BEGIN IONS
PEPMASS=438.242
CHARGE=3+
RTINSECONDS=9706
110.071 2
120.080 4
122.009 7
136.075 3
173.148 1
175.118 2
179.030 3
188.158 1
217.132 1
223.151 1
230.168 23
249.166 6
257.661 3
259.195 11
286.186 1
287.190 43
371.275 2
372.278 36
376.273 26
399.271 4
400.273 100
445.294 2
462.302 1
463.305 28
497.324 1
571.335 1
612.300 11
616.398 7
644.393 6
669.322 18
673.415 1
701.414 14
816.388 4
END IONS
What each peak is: immonium F (120.08), y2-H2O²⁺ (223.15), intact tag (230.17), a1 (259.20), b1 (287.19), a2 (372.28), y1 (376.27), b2 (400.27), y2-H2O (445.29), y2 (463.31), b3 (497.32), y3 (612.30), a4 (616.40), b4 (644.39), y4 (669.32), a5 (673.42), b5 (701.41), y5 (816.39)
What it could be:
- [TMT6plex]-GLPFGC[Methylthio]SK[TMT6plex] (99%)
Modifications: a TMT 6/10/11-plex tag on the N-terminus, methylthio (MMTS) blocking on C6 and a TMT 6/10/11-plex tag on K8
Formula: C53[13C]8H99N11[15N]2O14S2
Theoretical neutral mass: 1311.7085 Da
Matched intensity: 90%
Cleavages seen: 7 of 7
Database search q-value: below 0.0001

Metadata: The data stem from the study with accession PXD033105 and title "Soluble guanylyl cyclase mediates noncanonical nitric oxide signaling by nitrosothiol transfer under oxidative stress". The study's record names Mus musculus and Rattus norvegicus. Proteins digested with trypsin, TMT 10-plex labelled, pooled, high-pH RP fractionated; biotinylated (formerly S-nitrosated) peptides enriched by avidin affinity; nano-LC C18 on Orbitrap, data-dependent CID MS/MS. Digest: trypsin. The spectra were recorded on Q Exactive HF.